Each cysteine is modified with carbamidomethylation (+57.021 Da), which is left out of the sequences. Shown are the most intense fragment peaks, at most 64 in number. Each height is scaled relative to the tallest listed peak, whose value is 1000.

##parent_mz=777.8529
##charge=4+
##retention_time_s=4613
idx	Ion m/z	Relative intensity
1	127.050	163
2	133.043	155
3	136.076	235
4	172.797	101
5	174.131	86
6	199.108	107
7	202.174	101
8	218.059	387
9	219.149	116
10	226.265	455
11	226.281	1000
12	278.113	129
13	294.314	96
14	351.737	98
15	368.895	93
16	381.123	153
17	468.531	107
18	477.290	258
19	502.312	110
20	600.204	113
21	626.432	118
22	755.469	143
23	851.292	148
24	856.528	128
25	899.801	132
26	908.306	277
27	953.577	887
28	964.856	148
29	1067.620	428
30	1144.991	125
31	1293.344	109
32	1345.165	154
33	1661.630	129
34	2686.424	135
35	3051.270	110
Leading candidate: CGYEDARGDQCDGCGNLLNPTELIRPK, probability 0.90
PTMs: only the fixed ones
Calculated monoisotopic mass: 3107.3859 Da
Precursor mass error: -1.1 ppm
Explained intensity: 51%
Bond coverage: 10 of 26
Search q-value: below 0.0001
Taxon: Chlamydomonas reinhardtii
Neutral mass: 3107.382 Da
Stretches of unproven order: C1-G2, E4-G15, L23-K27
Fragment assignments:
953.577 → y8
1067.620 → y9
218.059 → b2
908.306 → b16²⁺
477.290 → y8²⁺
136.076 → imm(Y)
133.043 → a1
381.123 → b3
851.292 → b15²⁺
964.856 → b17²⁺
755.469 → y6
899.801 → b16-NH3²⁺
856.528 → y7
626.432 → y5
199.108 → int. PT

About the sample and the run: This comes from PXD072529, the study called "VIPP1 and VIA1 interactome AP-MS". The study covers Synechocystis sp. PCC 6803 and Chlamydomonas reinhardtii. Protease for the digest: trypsin. Fragmentation used: HCD.